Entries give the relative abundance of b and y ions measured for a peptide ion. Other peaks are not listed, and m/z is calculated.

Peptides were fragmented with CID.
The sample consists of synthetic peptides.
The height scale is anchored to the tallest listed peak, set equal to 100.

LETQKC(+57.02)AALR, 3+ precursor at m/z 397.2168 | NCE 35
215.642 [13] <y4 2+>
243.134 [15] <b2>
288.203 [3] <y2>
295.658 [4] <y5 2+>
359.240 [7] <y3>
380.687 [2] <b6 2+>
416.205 [1] <b7 2+>
423.734 [2] <y7 2+>
430.277 [4] <y4>
474.258 [100] <y8 2+>
538.779 [10] <y9 2+>
590.308 [2] <y5>

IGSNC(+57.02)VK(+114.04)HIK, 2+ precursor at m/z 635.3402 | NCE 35
258.145 [3] <b3>
260.197 [11] <y2>
372.188 [3] <b4>
397.256 [28] <y3>
449.750 [6] <y6 2+>
505.745 [13] <b8 2+>
506.771 [30] <y7 2+>
532.218 [12] <b5>
550.287 [67] <y8 2+>
562.287 [33] <b9 2+>
578.798 [100] <y9 2+>
639.394 [5] <y4>
738.462 [19] <y5>
873.425 [20] <b7>
898.493 [18] <y6>
1010.484 [25] <b8>
1012.536 [6] <y7>
1099.568 [4] <y8>
1123.568 [21] <b9>
1156.589 [3] <y9>

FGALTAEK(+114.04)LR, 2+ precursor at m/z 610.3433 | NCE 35
175.119 [2] <y1>
205.097 [13] <b2>
276.134 [31] <b3>
288.203 [14] <y2>
389.218 [12] <b4>
416.238 [4] <y6 2+>
472.780 [30] <y7 2+>
490.266 [12] <b5>
508.298 [14] <y8 2+>
530.341 [21] <y3>
536.809 [9] <y9 2+>
561.303 [9] <b6>
659.383 [46] <y4>
690.346 [7] <b7>
730.421 [69] <y5>
831.468 [100] <y6>
932.484 [10] <b8>
944.552 [18] <y7>
1015.589 [3] <y8>
1045.568 [17] <b9>
1072.611 [2] <y9>

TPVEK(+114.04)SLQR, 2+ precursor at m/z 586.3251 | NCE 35
175.119 [15] <y1>
199.108 [6] <b2>
298.176 [14] <b3>
303.178 [15] <y2>
373.219 [9] <y5 2+>
378.698 [1] <b6 2+>
416.262 [12] <y3>
427.219 [16] <b4>
435.240 [2] <b7 2+>
437.741 [4] <y6 2+>
487.275 [43] <y7 2+>
499.269 [1] <b8 2+>
503.294 [50] <y4>
535.801 [100] <y8 2+>
669.357 [19] <b5>
745.432 [48] <y5>
756.389 [5] <b6>
869.473 [8] <b7>
874.474 [57] <y6>
973.543 [22] <y7>
997.531 [20] <b8>

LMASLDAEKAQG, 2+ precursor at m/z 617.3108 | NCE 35
204.098 [4] <y2>
245.132 [12] <b2>
275.135 [3] <y3>
316.169 [6] <b3>
359.672 [1] <y7 2+>
403.201 [16] <b4>
459.730 [1] <y9 2+>
480.247 [2] <b9 2+>
495.249 [5] <y10 2+>
515.766 [11] <b10 2+>
516.285 [19] <b5>
532.273 [13] <y5>
560.769 [4] <y11 2+>
579.795 [100] <b11 2+>
603.310 [11] <y6>
631.312 [8] <b6>
702.349 [6] <b7>
718.337 [50] <y7>
831.392 [24] <b8>
918.453 [15] <y9>
959.487 [12] <b9>
989.490 [45] <y10>
1030.524 [24] <b10>

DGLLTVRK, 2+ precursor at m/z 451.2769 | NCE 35
147.113 [2] <y1>
173.056 [2] <b2>
286.140 [28] <b3>
303.214 [4] <y2>
308.711 [11] <y5 2+>
365.253 [13] <y6 2+>
393.763 [100] <y7 2+>
399.224 [5] <b4>
402.282 [13] <y3>
500.271 [2] <b5>
503.330 [63] <y4>
599.340 [3] <b6>
616.414 [57] <y5>
729.498 [2] <y6>
755.441 [8] <b7>

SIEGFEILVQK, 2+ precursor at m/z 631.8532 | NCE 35
201.123 [19] <b2>
275.171 [19] <y2>
330.166 [15] <b3>
374.240 [65] <y3>
387.187 [6] <b4>
438.763 [2] <y7 2+>
487.324 [77] <y4>
531.795 [75] <y9 2+>
534.256 [13] <b5>
588.337 [4] <y10 2+>
600.408 [37] <y5>
663.298 [13] <b6>
729.451 [63] <y6>
776.383 [22] <b7>
876.519 [25] <y7>
889.467 [29] <b8>
933.540 [75] <y8>
988.535 [19] <b9>
1062.583 [100] <y9>
1116.594 [16] <b10>

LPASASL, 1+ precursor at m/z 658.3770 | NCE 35
211.144 [9] <b2>
219.134 [6] <y2>
282.181 [23] <b3>
290.171 [1] <y3>
369.213 [28] <b4>
377.203 [9] <y4>
440.250 [100] <b5>
448.240 [6] <y5>
527.282 [64] <b6>
545.293 [78] <y6>

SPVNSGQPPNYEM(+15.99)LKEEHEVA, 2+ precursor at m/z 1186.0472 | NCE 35
398.203 [3] <b4>
455.225 [3] <y4>
542.257 [3] <b6>
584.267 [3] <y5>
670.315 [31] <b7>
713.310 [3] <y6>
767.368 [2] <b8>
841.405 [8] <y7>
851.393 [19] <y14 2+>
943.933 [3] <y16 2+>
954.489 [5] <y8>
978.464 [2] <b10>
987.449 [8] <y17 2+>
1027.468 [19] <b18 2+>
1044.471 [24] <y18 2+>
1091.989 [53] <b19 2+>
1094.005 [7] <y19 2+>
1101.525 [14] <y9>
1141.527 [95] <b11>
1142.531 [36] <y20 2+>
1230.567 [3] <y10>
1270.570 [3] <b12>
1393.630 [3] <y11>
1417.605 [2] <b13>
1507.673 [2] <y12>
1530.689 [3] <b14>
1604.726 [5] <y13>
1658.784 [7] <b15>
1701.779 [100] <y14>
1787.827 [3] <b16>
1886.859 [3] <y16>
1916.870 [3] <b17>

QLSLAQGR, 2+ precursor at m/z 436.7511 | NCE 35
175.119 [4] <y1>
232.140 [59] <y2>
242.150 [22] <b2>
272.664 [3] <y5 2+>
316.180 [23] <y6 2+>
329.182 [4] <b3>
360.199 [69] <y3>
372.722 [3] <y7 2+>
431.236 [100] <y4>
513.303 [4] <b5>
544.320 [16] <y5>
631.352 [60] <y6>
641.362 [2] <b6>
744.436 [2] <y7>

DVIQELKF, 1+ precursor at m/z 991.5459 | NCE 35
294.181 [2] <y2>
328.187 [6] <b3>
407.265 [9] <y3>
456.245 [10] <b4>
536.308 [11] <y4>
585.288 [100] <b5>
664.366 [11] <y5>
698.372 [62] <b6>
777.451 [14] <y6>
826.467 [6] <b7>
876.519 [19] <y7>

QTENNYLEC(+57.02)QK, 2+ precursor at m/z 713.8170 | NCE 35
435.202 [62] <y3>
534.743 [8] <y8 2+>
564.245 [100] <y4>
599.264 [8] <y9 2+>
649.788 [31] <y10 2+>
677.329 [100] <y5>
840.392 [38] <y6>
954.435 [31] <y7>
1068.478 [23] <y8>
1197.521 [23] <y9>

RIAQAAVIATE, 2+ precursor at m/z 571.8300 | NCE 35
249.108 [18] <y2>
320.145 [17] <y3>
341.230 [2] <b3>
355.719 [2] <b7 2+>
412.261 [9] <b8 2+>
433.229 [31] <y4>
447.780 [42] <b9 2+>
469.288 [4] <b4>
498.303 [100] <b10 2+>
532.298 [10] <y5>
540.325 [7] <b5>
603.335 [2] <y6>
611.362 [9] <b6>
674.372 [2] <y7>
710.431 [47] <b7>
802.430 [17] <y8>
823.515 [52] <b8>
873.468 [2] <y9>
894.552 [37] <b9>
986.552 [3] <y10>
995.600 [6] <b10>